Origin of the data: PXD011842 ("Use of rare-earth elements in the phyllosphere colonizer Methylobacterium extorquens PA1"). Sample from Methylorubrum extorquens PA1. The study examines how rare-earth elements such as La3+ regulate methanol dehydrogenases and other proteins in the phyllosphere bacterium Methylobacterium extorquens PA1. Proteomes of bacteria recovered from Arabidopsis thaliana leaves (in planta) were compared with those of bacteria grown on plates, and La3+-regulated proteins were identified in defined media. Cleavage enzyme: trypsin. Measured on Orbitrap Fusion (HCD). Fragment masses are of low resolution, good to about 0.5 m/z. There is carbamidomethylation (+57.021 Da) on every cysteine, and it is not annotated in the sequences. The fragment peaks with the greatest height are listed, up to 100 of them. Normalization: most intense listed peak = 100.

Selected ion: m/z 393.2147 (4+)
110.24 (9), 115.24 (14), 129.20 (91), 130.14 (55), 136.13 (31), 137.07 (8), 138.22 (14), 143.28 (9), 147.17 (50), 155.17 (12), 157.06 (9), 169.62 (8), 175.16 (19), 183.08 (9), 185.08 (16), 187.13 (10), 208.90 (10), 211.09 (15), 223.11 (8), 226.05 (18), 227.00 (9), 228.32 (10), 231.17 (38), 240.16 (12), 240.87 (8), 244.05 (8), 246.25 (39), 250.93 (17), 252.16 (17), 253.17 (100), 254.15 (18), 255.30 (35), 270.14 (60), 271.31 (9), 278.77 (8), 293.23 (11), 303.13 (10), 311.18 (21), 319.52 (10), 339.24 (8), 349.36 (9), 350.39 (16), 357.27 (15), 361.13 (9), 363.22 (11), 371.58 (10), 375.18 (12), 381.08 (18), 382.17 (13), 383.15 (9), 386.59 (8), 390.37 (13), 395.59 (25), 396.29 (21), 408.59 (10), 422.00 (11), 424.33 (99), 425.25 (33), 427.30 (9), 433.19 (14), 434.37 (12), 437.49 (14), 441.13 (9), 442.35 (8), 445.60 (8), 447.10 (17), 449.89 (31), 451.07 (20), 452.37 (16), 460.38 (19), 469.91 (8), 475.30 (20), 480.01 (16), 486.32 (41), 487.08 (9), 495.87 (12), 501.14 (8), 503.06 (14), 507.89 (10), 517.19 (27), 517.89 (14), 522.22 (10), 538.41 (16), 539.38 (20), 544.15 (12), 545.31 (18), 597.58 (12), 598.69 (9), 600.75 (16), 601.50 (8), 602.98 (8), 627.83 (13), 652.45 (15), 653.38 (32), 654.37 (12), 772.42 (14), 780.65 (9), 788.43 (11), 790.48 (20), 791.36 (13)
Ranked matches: {"LRPGIDKHDYEVK": "99%"}
Elemental formula: C70H112N20O21
Intensity explained: 31%
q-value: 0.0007
Interpreted peaks:
| m/z | ion |
|---|---|
| 129.20 | y1-H2O |
| 136.13 | Y immonium |
| 147.17 | y1 |
| 246.25 | y2 |
| 270.14 | b2 or y4²⁺ |
| 357.27 | y3-H2O |
| 375.18 | y3 |
| 424.33 | b4 |
| 425.25 | b4 M+1 |
| 486.32 | y12³⁺ |
| 538.41 | y4 |
| 652.45 | b6 |
| 653.38 | y5 |
| 654.37 | y5 M+1 |
| 790.48 | y6 |